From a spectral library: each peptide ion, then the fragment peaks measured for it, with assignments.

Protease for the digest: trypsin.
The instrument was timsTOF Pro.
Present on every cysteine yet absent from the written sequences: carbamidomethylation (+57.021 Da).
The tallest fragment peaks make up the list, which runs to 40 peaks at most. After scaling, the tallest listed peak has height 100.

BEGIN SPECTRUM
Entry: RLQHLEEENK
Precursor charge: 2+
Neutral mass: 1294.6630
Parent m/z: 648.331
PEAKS
270.197|29.7% b2
335.184|22.6%
350.216|19.8%
373.154|20.0%
373.167|31.0% y3-NH3
389.214|20.5% b6²⁺
422.202|26.9%
429.212|21.1%
453.730|25.6% b7²⁺
465.281|21.0%
465.745|20.6%
477.733|27.4%
501.164|20.0%
504.197|20.1%
507.316|31.2%
519.234|34.1% y4
535.302|57.1% b4
537.758|26.1%
545.927|22.3%
546.774|35.6%
561.221|22.9%
575.279|25.2% b9²⁺
576.281|43.7%
582.279|21.1%
584.779|26.4%
604.697|39.3%
616.815|20.5%
622.298|20.8%
631.322|36.6%
639.303|38.8%
639.820|100.0% p-NH3²⁺
639.833|28.5%
762.355|20.6%
777.432|76.6% b6
788.285|22.6%
859.428|19.8%
898.430|21.8% y7
1035.500|51.0%
1035.525|29.9% b8
1094.526|19.8%
END SPECTRUM
Confidence: strong, 95%

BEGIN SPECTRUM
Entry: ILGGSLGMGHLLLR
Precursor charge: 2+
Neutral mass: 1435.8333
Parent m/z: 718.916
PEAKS
270.164|13.4%
288.203|10.5% y2
326.128|18.0%
411.238|11.8%
428.241|13.7%
428.254|11.7% b5
505.294|13.2% y9²⁺
548.812|11.8% y10²⁺
549.825|10.7%
559.292|11.7%
569.809|15.0%
577.814|10.4%
588.321|18.7%
598.347|18.3% b7
605.830|36.7% y12²⁺
606.340|18.1%
610.827|10.9%
640.273|11.5%
651.421|27.0% y5
653.372|10.7% y13-H2O²⁺
655.316|12.9%
662.379|41.1% y13²⁺
662.875|44.2% y13²⁺ M+1
663.865|14.9%
708.440|54.5% y6
709.453|48.8%
710.417|21.0% p-NH3²⁺
810.388|15.5%
839.479|25.4% y7
840.494|17.3%
896.477|11.5%
896.512|100.0% y8
897.502|60.5%
1009.585|16.7% y9
1010.589|18.4% y9 M+1
1037.558|12.2%
1097.609|20.1%
1153.650|25.2% y11
1210.665|73.0% y12
1212.664|31.1%
END SPECTRUM
Confidence: very strong, 99%